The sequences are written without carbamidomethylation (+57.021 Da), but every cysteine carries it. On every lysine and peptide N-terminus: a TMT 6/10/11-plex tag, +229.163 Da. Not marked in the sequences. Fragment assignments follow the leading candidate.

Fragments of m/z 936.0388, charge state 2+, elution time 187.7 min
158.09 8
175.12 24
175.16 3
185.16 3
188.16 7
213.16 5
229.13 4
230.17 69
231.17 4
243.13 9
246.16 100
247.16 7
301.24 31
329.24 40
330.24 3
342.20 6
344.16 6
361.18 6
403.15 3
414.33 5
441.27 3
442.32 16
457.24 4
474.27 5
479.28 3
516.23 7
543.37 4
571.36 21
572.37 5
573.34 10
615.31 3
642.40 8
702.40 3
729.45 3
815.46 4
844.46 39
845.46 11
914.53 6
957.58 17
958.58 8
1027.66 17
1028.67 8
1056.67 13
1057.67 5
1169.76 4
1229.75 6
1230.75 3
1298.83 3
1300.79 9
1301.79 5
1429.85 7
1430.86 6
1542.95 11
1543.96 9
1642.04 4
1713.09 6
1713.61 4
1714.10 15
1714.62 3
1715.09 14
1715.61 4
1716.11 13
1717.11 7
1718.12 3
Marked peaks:
* 175.12 = y_1 +R
* 246.16 = y_2 +A
* 361.18 = y_3 +D
* 474.27 = y_4 +L
* 573.34 = y_5 +V
* 702.40 = y_6 +E
* 815.46 = y_7 +L
* 914.53 = y_8 +V
* 1027.66 = y_9 +I
* 1229.75 = y_11 +SD
* 615.31 = y_11^2
* 1300.79 = y_12 +A
* 1429.85 = y_13 +E
* 1542.95 = y_14 +I
* 329.24 = b_1 +V
* 442.32 = b_2 +I
* 571.36 = b_3 +E
* 642.40 = b_4 +A
* 729.45 = b_5 +S
* 844.46 = b_6 +D
* 957.58 = b_7 +I
* 1056.67 = b_8 +V
* 1169.76 = b_9 +L
* 1298.83 = b_10 +E
* 158.09 = y_1-17
* 229.13 = y_2-17
* 344.16 = y_3-17
* 457.24 = y_4-17
* 301.24 = a_1
* 414.33 = a_2
* 543.37 = a_3
* 572.37 = b_3 isotope
* 845.46 = b_6 isotope
* 958.58 = b_7 isotope
* 1057.67 = b_8 isotope
* 1230.75 = y_11 isotope
* 1301.79 = y_12 isotope
* 1430.86 = y_13 isotope
* 1543.96 = y_14 isotope
Interpretation: VIEASDIVLEVLDAR, confident
Modifications: only the fixed ones
Formula: C80[13C]4H144N19[15N]O27
Theoretical neutral mass: 1870.0614 Da
Share of listed intensity explained: 70%
Bond coverage: 14 of 14
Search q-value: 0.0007
Species: Mus musculus
Order not shown by the fragments: none

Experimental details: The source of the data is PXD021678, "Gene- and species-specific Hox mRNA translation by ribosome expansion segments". Sample organism: Mus musculus. The sample: strain: FVB; material: embryo lysate; time: embryonic day 11.5; extract: 4xS1m aptamer RNA pulldown, RNase A eluate. Digestion: trypsin. The spectra come from LTQ Orbitrap Elite, and fragmentation was by HCD. Fragment tolerance: 0.5 m/z.